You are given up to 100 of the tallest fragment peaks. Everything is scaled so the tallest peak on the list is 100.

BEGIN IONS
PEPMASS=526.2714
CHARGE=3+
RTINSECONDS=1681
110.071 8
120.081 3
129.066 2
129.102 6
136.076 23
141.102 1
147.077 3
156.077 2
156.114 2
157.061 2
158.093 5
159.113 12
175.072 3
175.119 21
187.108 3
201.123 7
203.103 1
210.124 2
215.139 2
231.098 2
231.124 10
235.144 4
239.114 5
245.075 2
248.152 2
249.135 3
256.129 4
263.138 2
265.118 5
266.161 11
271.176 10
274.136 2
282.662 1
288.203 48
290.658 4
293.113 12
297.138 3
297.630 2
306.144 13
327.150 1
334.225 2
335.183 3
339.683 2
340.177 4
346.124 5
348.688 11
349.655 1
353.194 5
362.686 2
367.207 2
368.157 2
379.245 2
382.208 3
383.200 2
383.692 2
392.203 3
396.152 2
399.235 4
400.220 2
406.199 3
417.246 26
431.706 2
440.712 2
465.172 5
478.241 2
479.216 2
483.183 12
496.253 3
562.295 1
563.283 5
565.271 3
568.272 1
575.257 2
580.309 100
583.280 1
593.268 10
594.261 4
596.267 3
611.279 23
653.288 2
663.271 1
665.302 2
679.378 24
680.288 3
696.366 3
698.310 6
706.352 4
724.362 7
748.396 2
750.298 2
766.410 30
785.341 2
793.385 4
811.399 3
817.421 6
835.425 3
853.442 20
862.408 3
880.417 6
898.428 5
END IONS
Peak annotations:
* 175.12 = y(1)+ +R
* 288.20 = y(2)+ +I
* 417.25 = y(3)+ +E
* 580.31 = y(4)+ +Y
* 290.66 = y(4)++
* 679.38 = y(5)+ +V
* 766.41 = y(6)+ +S
* 853.44 = y(7)+ +S
* 266.16 = b(2)+ +KH
* 367.21 = b(3)+ +T
* 496.25 = b(4)+ +E
* 611.28 = b(5)+ +D
* 306.14 = b(5)++
* 724.36 = b(6)+ +I
* 362.69 = b(6)++
* 811.40 = b(7)+ +S
* 406.20 = b(7)++
* 898.43 = b(8)+ +S
* 158.09 = y(1)-NH3+
* 271.18 = y(2)-NH3+
* 399.24 = y(3)-H2O+
* 400.22 = y(3)-NH3+
* 562.30 = y(4)-H2O+
* 563.28 = y(4)-NH3+
* 748.40 = y(6)-H2O+
* 835.43 = y(7)-H2O+
* 248.15 = b(2)-H2O+
* 249.14 = b(2)-NH3+
* 478.24 = b(4)-H2O+
* 593.27 = b(5)-H2O+
* 297.14 = b(5)-H2O++
* 297.63 = b(5)-NH3++
* 706.35 = b(6)-H2O+
* 793.39 = b(7)-H2O+
* 880.42 = b(8)-H2O+
* 440.71 = b(8)-H2O++
* 583.28 = a(5)+
* 696.37 = a(6)+
* 147.08 = int(SS-CO)
* 157.06 = int(SS-H2O)
* 159.11 = int(SV-CO)
* 175.07 = int(SS)
* 187.11 = int(SV)
* 201.12 = int(IS)
* 203.10 = int(TE-CO)
* 231.10 = int(TE)
* 235.14 = int(VY-CO)
* 239.11 = int(HT)
* 245.08 = int(ED)
* 263.14 = int(VY)
* 265.12 = int(YE-CO)
* 293.11 = int(YE)
* 346.12 = int(TED)
* 368.16 = int(HTE)
* 479.22 = int(SVYE)
* 483.18 = int(HTED)
* 110.07 = immonium H
* 136.08 = immonium Y
Interpretation: KHTEDISSVYEIR (0.99)
Chemical formula: C68H109N19O24 | Monoisotopic mass: 1575.7893 Da | Precursor mass error: +2.0 ppm | Bonds covered: 11 of 12

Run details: Conditions of this sample: run type: standard. For these spectra the fragmentation method was HCD. No biological sample was used; the peptides were synthesised.